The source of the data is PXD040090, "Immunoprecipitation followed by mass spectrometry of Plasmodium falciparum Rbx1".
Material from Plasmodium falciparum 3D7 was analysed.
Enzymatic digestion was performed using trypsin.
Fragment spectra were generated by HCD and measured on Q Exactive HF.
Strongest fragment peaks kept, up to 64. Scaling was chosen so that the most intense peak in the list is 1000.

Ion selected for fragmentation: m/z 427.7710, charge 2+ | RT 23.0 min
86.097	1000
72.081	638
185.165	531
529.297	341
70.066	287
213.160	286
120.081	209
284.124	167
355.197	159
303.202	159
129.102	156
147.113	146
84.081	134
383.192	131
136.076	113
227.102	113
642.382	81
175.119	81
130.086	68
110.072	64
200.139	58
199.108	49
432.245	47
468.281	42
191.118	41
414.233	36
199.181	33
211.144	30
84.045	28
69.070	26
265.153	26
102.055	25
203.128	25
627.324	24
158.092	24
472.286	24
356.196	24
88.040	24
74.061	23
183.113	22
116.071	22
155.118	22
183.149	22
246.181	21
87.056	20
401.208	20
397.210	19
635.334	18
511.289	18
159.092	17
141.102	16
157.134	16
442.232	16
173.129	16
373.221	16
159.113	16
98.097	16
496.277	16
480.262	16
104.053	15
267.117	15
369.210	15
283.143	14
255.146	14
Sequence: VLIPEGVK
Probability: 0.99
Theoretical neutral mass: 853.5273 Da
Precursor mass error: +0.2 ppm
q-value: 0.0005
From protein: 60S ribosomal protein L6, putative (PF3D7_1323100, Q8IE85)
Residues: 10-17
Neutral mass: 853.527 Da
Interpreted peaks:
86.097	1000 <imm(L/I)>
72.081	638 <imm(V)>
185.165	531 <a2>
529.297	341 <y5>
70.066	287 <imm(P)>
213.160	286 <b2>
120.081	209 <?>
284.124	167 <internal-PEG>
355.197	159 <?>
303.202	159 <y3>
129.102	156 <y1-H2O>
147.113	146 <y1>
84.081	134 <imm(K-NH3)>
383.192	131 <internal-PEGV>
136.076	113 <?>
227.102	113 <internal-PE>
642.382	81 <y6>
175.119	81 <?>
130.086	68 <y1-NH3>
110.072	64 <?>
200.139	58 <?>
199.108	49 <internal-PE-CO>
432.245	47 <y4>
468.281	42 <?>
191.118	41 <?>
414.233	36 <y4-H2O>
199.181	33 <?>
211.144	30 <internal-IP>
84.045	28 <imm(E-H2O)>
69.070	26 <?>
265.153	26 <y5++>
102.055	25 <imm(E)>
203.128	25 <?>
627.324	24 <?>
158.092	24 <?>
472.286	24 <?>
356.196	24 <?>
88.040	24 <?>
74.061	23 <?>
183.113	22 <?>
116.071	22 <?>
155.118	22 <?>
183.149	22 <internal-IP-CO>
246.181	21 <y2>
87.056	20 <?>
401.208	20 <?>
397.210	19 <internal-IPEG>
635.334	18 <?>
511.289	18 <y5-H2O>
159.092	17 <?>
141.102	16 <?>
157.134	16 <?>
442.232	16 <?>
173.129	16 <?>
373.221	16 <?>
159.113	16 <?>
98.097	16 <?>
496.277	16 <?>
480.262	16 <?>
104.053	15 <?>
267.117	15 <?>
369.210	15 <?>
283.143	14 <?>
255.146	14 <?>